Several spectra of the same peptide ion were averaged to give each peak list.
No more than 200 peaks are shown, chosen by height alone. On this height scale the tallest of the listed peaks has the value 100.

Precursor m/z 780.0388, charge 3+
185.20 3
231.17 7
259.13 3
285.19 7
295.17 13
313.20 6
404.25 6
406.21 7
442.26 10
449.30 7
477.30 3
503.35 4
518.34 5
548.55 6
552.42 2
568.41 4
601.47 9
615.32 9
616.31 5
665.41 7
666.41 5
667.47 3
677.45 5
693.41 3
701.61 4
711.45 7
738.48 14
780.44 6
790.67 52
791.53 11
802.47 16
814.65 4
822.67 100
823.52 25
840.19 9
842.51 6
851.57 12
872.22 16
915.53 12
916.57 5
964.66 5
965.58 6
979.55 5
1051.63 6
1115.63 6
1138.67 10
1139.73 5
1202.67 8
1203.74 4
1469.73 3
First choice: ATEFFVPGSAESSIIHM[+15.9949]DLDR, very strong
Mods: oxidation on M17
Chemical formula: C102H156N26O35S
Share of listed intensity explained: 39%
Cleavages seen: 9 of 20
Source protein: Methionine S-methyltransferase (MMT1, Q8W519)
What each peak is: 449.30 is b4, 518.34 is y4, 568.41 is a5, 665.41 is y5, 677.45 is b6-H2O, 802.47 is y6, 822.67 is y15++, 872.22 is y16++, 915.53 is y7, 916.57 is y7 isotope, 1115.63 is y9, 1202.67 is y10, 1203.74 is y10 isotope

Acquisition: Material from Zea mays was analysed. Fragmentation was carried out by HCD. Fragment m/z values are accurate only to about 0.5.